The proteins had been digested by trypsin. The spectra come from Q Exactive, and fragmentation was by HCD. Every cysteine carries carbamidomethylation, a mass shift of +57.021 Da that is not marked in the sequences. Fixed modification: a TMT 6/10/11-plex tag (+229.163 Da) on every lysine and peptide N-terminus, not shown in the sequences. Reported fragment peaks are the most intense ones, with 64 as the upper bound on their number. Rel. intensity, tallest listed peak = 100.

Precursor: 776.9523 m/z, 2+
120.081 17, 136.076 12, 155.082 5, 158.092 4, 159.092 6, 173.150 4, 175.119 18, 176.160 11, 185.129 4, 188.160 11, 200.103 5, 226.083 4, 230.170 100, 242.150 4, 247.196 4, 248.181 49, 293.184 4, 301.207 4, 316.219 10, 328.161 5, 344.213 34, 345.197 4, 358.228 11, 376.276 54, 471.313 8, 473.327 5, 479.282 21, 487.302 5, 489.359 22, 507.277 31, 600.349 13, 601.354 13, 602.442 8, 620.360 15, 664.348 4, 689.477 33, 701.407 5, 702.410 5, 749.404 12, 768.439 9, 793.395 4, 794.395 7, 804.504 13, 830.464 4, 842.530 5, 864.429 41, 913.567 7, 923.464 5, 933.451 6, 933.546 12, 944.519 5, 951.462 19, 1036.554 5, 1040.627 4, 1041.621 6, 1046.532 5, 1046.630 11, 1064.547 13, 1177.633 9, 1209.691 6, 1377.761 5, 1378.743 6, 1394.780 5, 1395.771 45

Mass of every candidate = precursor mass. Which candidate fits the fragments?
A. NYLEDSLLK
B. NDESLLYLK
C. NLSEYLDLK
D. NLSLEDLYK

Best fit: A
Tally of matched b and y ions: 16 for A, 6 for B, 6 for C and 4 for D.

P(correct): 0.99
Explained peaks:
- whole tag, 230.170
- y1, 376.276
- b5, 864.429
- b1, 344.213
- y4, 689.477
- b2, 507.277
- y2, 489.359
- a2, 479.282
- b6, 951.462
- b3, 620.360
- b7, 1064.547
- y5, 804.504
- b4, 749.404
- imm. Y, 136.076
- y6, 933.546
- y7, 1046.630
- a1, 316.219
- p-NH3++, 768.439
- b8, 1177.633
- y3, 602.442
- b6-H2O, 933.451
- y8, 1209.691
- a6, 923.464
- a7, 1036.554
- b7-H2O, 1046.532